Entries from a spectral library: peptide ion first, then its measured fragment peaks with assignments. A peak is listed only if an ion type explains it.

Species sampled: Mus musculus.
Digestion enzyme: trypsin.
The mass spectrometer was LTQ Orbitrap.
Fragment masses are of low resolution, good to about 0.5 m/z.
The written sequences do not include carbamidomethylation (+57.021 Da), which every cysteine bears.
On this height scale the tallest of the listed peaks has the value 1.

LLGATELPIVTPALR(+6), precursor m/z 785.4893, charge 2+
  462.2 (0.15) (y4)
  463.3 (0.01) (y4 13C)
  563.2 (0.23) (y5)
  564.2 (0.04) (y5 13C)
  567.3 (0.07) (b6-H2O)
  585.2 (0.09) (b6)
  586.2 (0.01) (b6 13C)
  662.3 (0.10) (y6)
  663.4 (0.05) (y6 13C)
  670.3 (0.03) (a7)
  680.3 (0.26) (b7-H2O)
  681.3 (0.09) (b7-H2O 13C)
  698.2 (0.30) (b7)
  699.2 (0.06) (b7 13C)
  872.4 (1.00) (y8)
  873.5 (0.28) (y8 13C)
  908.4 (0.03) (b9)
  985.5 (0.16) (y9)
  986.5 (0.04) (y9 13C)
  1007.4 (0.09) (b10)
  1008.3 (0.04) (b10 13C)
  1108.4 (0.05) (b11)
  1109.3 (0.02) (b11 13C)
  1114.5 (0.10) (y10)
  1115.7 (0.02) (y10 13C)
  1215.5 (0.09) (y11)
  1216.5 (0.03) (y11 13C)
Est. probability: 0.99

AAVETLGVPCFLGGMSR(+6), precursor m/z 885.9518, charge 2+
  513.3 (0.03) (y5)
  567.1 (0.04) (b6-H2O)
  585.4 (0.04) (b6)
  586.4 (0.01) (b6 13C)
  624.4 (0.03) (b7-H2O)
  642.4 (0.03) (b7)
  723.4 (0.24) (b8-H2O)
  741.4 (0.22) (b8)
  1030.5 (1.00) (y9)
  1129.7 (0.05) (y10)
  1186.8 (0.14) (y11)
Est. probability: 0.99

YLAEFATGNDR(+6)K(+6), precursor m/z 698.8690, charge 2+
  277.1 (0.18) (b2)
  315.3 (0.49) (y2)
  348.2 (0.17) (b3)
  460.8 (0.17) (y8++)
  477.2 (0.08) (b4)
  525.4 (0.30) (y9++)
  544.2 (0.08) (y4)
  560.9 (1.00) (y10++)
  601.3 (0.58) (y5)
  606.2 (0.10) (b5-H2O)
  690.1 (0.82) (precursor-H2O++)
  773.3 (0.96) (y7)
  774.4 (0.19) (y7 13C)
  920.4 (0.78) (y8)
  921.4 (0.21) (y8 13C)
  1049.4 (0.25) (y9)
  1050.3 (0.12) (y9 13C)
  1102.4 (0.15) (y10-H2O)
  1103.3 (0.06) (y10-H2O 13C)
  1120.4 (0.59) (y10)
  1121.3 (0.10) (y10 13C)
  1244.4 (0.06) (b11)
  1245.3 (0.05) (b11 13C)
Est. probability: 0.99

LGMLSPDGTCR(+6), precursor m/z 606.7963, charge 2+
  302.0 (0.09) (b3)
  387.2 (0.12) (a4)
  415.2 (0.03) (b4)
  456.2 (0.04) (y8++)
  474.1 (0.03) (a5)
  484.0 (0.10) (b5-H2O)
  499.3 (0.08) (y4)
  502.1 (0.15) (b5)
  597.7 (0.25) (precursor-H2O++)
  711.1 (1.00) (y6)
  714.2 (0.03) (b7)
  798.3 (0.76) (y7)
  911.3 (0.17) (y8)
Est. probability: 0.99

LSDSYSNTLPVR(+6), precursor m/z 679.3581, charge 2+
  377.2 (1.00) (y3)
  490.2 (0.22) (y4)
  566.3 (0.11) (b5)
  591.3 (0.18) (y5)
  622.7 (0.05) (y11++)
  670.4 (0.79) (precursor-H2O++)
  705.2 (0.29) (y6)
  767.3 (0.06) (b7)
  774.3 (0.10) (y7-H2O)
  792.5 (0.30) (y7)
  868.3 (0.13) (b8)
  869.3 (0.07) (b8 13C)
  955.3 (0.20) (y8)
  981.2 (0.49) (b9)
  1042.5 (0.09) (y9)
  1157.3 (0.13) (y10)
Est. probability: 0.99

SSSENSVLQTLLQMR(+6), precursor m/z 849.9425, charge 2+
  312.3 (0.53) (y2)
  440.5 (0.50) (y3)
  553.5 (0.89) (y4)
  666.4 (0.75) (y5)
  691.4 (0.17) (b7)
  767.6 (1.00) (y6)
  786.4 (0.13) (b8-H2O)
  806.5 (0.60) (y14++)
  841.1 (0.65) (precursor-H2O++)
  895.8 (0.56) (y7)
  932.5 (0.39) (b9)
  990.7 (0.13) (y8-H2O)
  991.7 (0.22) (y8-NH3)
  1008.7 (0.84) (y8)
  1015.5 (0.20) (b10-H2O)
  1033.7 (0.20) (b10)
  1107.9 (0.18) (y9)
Est. probability: 0.99